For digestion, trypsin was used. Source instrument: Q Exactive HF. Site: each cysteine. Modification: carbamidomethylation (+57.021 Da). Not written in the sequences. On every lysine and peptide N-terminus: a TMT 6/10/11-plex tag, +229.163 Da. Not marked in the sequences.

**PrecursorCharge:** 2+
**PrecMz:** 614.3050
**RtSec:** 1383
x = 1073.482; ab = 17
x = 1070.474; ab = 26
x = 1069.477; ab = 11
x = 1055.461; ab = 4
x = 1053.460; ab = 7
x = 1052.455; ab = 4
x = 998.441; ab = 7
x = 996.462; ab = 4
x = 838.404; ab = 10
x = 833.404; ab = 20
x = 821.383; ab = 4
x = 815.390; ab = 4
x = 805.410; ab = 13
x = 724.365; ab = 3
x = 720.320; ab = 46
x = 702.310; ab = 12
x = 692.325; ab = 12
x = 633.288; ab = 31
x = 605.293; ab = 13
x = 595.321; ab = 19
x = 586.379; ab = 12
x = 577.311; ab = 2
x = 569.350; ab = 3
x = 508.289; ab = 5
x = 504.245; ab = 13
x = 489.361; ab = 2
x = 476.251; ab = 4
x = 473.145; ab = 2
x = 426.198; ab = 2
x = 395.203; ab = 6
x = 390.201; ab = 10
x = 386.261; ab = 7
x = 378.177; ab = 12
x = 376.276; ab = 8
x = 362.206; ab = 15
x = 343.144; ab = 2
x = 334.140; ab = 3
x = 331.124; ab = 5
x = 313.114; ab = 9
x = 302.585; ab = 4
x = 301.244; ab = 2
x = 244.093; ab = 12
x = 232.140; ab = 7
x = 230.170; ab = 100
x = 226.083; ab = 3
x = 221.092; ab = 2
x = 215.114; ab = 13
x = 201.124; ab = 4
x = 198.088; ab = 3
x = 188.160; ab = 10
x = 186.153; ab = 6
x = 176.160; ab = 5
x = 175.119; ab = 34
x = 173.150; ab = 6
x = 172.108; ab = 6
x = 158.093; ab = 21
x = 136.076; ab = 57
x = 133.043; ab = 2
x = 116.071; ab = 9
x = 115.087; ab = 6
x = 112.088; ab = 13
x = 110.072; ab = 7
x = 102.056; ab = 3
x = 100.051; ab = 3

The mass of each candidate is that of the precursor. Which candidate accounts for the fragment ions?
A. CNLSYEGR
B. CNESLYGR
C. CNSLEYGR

Answer: B (CNESLYGR).

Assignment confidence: secure, 99%
Matched peaks: 102.056 is imm. E, 112.088 is imm. R-NH3, 133.043 is imm. C(cam), 136.076 is imm. Y, 158.093 is y1-NH3, 175.119 is y1, 201.124 is internal SL, 215.114 is y2-NH3, 221.092 is internal YG, 226.083 is internal NE-H2O, 230.170 is intact tag, 232.140 is y2, 244.093 is internal NE, 313.114 is internal NES-H2O, 331.124 is internal NES, 362.206 is a1, 378.177 is y3-NH3, 390.201 is b1, 395.203 is y3, 476.251 is a2, 504.245 is b2, 508.289 is y4, 577.311 is y5-H2O, 595.321 is y5, 605.293 is parent-H2O^2+, 633.288 is b3, 692.325 is a4, 702.310 is b4-H2O, 720.320 is b4, 724.365 is y6, 805.410 is a5, 815.390 is b5-H2O, 821.383 is y7-NH3, 833.404 is b5, 838.404 is y7, 996.462 is b6